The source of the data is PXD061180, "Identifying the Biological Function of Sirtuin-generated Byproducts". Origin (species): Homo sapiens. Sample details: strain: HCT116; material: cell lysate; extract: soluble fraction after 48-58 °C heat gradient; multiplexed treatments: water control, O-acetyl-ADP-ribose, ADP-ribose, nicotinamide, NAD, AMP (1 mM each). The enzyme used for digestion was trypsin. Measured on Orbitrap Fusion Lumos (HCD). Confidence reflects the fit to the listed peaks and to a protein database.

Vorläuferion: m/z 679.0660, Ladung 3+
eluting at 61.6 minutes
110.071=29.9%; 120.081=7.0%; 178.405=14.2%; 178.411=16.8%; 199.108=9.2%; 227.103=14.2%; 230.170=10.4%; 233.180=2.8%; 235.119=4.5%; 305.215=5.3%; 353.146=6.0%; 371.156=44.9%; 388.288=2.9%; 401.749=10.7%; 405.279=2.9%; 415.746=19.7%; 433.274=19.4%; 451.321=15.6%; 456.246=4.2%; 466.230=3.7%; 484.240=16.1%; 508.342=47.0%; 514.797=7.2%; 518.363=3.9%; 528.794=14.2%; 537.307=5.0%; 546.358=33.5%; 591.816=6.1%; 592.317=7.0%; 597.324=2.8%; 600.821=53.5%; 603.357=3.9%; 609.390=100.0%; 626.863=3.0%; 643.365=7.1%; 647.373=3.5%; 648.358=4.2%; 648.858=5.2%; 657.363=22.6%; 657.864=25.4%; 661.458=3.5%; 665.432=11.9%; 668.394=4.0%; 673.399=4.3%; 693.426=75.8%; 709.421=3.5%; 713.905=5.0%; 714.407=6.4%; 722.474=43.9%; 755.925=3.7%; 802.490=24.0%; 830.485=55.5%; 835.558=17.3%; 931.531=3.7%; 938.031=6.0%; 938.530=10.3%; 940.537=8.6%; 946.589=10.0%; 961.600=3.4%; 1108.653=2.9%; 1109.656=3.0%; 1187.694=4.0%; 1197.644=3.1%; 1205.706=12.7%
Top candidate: unassigned
Precursor neutral mass: 2034.176 Da